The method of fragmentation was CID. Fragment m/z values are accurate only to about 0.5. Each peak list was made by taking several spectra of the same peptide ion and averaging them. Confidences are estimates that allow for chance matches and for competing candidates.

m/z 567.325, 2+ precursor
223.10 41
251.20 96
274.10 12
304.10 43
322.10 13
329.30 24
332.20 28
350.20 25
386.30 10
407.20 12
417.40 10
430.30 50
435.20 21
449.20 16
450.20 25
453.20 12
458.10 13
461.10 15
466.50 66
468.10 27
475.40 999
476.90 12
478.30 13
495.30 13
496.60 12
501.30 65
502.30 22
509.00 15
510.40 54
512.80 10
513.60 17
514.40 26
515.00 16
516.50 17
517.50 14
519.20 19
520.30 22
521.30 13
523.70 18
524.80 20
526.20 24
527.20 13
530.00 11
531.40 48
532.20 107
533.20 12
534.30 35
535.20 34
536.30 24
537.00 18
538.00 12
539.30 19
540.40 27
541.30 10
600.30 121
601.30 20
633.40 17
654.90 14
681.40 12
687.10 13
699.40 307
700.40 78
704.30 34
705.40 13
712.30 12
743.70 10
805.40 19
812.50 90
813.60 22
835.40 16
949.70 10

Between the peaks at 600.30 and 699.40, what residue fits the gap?
Observed 99.10, residue mass 99.07, matched to valine (V).

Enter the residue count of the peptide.
Number of residues: 11.

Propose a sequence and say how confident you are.
SPHIVVATPGR, confident, 99%

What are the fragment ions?
475.40	y9++
699.40	y7
600.30	y6
251.20	y5++
812.50	y8
700.40	y7 M+1
501.30	y5
430.30	y4
304.10	b3-H2O
534.30	b5
704.30	b7
350.20	y7++
329.30	y3
813.60	y8 M+1
502.30	y5 M+1
435.20	b4
601.30	y6 M+1
705.40	b7 M+1

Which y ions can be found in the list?
y3, y4, y5, y6, y7, y8 and y9.

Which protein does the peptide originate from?
ATP-dependent RNA helicase uap56 (uap56, O13792), residues 173 to 183.